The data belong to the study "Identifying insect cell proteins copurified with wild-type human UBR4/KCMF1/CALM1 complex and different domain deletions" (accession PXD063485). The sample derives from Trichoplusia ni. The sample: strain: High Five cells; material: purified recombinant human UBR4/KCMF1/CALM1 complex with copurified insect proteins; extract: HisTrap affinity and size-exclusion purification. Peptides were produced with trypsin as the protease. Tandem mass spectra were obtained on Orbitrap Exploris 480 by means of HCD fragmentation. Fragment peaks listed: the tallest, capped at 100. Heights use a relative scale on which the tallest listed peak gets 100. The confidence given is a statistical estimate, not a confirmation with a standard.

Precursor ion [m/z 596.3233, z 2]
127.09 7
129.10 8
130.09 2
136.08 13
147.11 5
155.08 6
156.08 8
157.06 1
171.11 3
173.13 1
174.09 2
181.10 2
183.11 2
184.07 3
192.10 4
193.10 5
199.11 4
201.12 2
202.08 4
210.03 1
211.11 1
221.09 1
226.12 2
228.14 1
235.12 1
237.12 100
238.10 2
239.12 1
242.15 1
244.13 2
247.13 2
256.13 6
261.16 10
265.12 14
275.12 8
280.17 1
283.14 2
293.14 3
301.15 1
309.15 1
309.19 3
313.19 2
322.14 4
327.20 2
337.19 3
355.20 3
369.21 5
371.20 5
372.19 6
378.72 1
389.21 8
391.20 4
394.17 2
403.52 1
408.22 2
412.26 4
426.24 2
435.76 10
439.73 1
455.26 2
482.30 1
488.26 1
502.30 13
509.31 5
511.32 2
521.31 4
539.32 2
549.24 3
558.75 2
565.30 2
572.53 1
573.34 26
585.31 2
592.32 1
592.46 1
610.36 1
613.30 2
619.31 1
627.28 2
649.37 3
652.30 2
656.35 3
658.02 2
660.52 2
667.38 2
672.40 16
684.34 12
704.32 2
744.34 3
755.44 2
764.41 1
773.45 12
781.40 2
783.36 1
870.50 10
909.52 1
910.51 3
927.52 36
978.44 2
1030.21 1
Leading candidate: TYGPTVALQNK
How sure: almost certain
Runners-up: none close
Modifications: none
Monoisotopic mass: 1190.6295 Da
Precursor mass error: +2.1 ppm
Intensity explained: 72%
Cleavages seen: 9 of 10
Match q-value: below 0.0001
Observed mass: 1190.632 Da
Order taken from the database: T1-Y2
Peak identities: 127.09 = int(GP-28), 129.10 = y1-18, 130.09 = y1-17, 136.08 = Imm-Y, 147.11 = y1, 155.08 = int(GP), 171.11 = int(VA), 173.13 = int(TV-28), 181.10 = int(PT-18), 183.11 = int(TV-18), 193.10 = int(YG-28), 199.11 = int(PT), 201.12 = int(TV), 221.09 = int(YG), 237.12 = a2, 242.15 = int(LQ), 244.13 = y2-17, 256.13 = int(GPT), 261.16 = y2, 265.12 = b2, 313.19 = int(ALQ), 322.14 = b3, 355.20 = int(GPTV), 369.21 = int(PTVA), 371.20 = y3-18, 372.19 = y3-17, 389.21 = y3, 412.26 = int(VALQ), 435.76 = y8(2+), 455.26 = y9-18(2+), 482.30 = int(PTVAL), 502.30 = y4, 573.34 = y5, 610.36 = int(PTVALQ), 619.31 = b6, 672.40 = y6, 755.44 = y7-18, 773.45 = y7, 870.50 = y8, 909.52 = y9-18, 910.51 = y9-17, 927.52 = y9